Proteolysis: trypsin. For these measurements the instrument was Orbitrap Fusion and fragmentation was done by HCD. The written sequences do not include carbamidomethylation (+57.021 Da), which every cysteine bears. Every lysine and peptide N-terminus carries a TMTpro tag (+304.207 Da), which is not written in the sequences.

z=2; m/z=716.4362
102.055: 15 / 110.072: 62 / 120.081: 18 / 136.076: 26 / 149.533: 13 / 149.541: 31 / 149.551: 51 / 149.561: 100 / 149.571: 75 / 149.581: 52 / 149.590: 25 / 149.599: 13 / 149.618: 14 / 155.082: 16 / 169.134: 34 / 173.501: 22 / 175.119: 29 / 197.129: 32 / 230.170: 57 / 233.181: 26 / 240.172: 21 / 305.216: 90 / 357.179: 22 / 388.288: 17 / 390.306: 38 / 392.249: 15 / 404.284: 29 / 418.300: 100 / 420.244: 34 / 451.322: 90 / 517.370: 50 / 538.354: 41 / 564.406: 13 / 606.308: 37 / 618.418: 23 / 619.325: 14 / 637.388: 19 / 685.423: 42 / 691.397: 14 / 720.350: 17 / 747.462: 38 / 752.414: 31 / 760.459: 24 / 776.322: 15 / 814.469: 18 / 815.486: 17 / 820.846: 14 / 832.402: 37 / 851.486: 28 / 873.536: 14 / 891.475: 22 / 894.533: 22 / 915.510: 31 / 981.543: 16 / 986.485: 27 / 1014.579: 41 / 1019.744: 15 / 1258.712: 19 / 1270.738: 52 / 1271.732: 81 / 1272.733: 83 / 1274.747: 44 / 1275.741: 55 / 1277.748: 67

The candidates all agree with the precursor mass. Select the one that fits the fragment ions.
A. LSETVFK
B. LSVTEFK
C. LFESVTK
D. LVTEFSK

D fits best.

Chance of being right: 90%
Peaks accounted for: b1 at 418.300, whole tag at 305.216, y1 at 451.322, b2 at 517.370, y3 at 685.423, y6 at 1014.579, y2 at 538.354, a1 at 390.306, b4 at 747.462, y5 at 915.510, b3 at 618.418, b5 at 894.533, y4 at 814.469, imm. F at 120.081, imm. E at 102.055